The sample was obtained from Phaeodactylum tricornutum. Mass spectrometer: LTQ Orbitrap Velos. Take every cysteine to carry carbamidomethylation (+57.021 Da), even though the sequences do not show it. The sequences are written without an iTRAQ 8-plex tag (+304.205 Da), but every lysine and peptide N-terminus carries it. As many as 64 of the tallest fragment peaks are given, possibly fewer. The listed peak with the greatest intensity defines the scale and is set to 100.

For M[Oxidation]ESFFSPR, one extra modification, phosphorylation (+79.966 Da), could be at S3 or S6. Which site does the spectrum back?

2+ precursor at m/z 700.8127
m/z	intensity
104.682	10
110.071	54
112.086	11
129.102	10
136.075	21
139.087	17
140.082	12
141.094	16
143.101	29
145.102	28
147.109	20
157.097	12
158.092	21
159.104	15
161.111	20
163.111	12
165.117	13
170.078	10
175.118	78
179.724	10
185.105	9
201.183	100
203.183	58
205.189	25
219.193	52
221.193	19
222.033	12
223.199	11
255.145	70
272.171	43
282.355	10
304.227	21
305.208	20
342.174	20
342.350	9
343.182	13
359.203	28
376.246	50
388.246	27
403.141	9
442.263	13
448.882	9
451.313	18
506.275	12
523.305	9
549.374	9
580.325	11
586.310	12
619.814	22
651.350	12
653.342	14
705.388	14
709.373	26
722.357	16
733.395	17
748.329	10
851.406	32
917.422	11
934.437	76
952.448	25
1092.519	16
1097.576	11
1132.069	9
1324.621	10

y3 at 359.203, y4 at 506.275 and y5 at 653.342 will fit S3 but will not fit S6. The answer is S3, corresponding to M[Oxidation]ES[Phospho]FFSPR.

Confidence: 99%
Fragment ions: 112.086 is imm(R-NH3) | 158.092 is y1-NH3 | 175.118 is y1 | 255.145 is y2-NH3 | 272.171 is y2 | 305.208 is tag ion | 342.174 is y3-NH3 | 359.203 is y3 | 506.275 is y4 | 653.342 is y5 | 722.357 is y6-H3PO4 | 851.406 is y7-H3PO4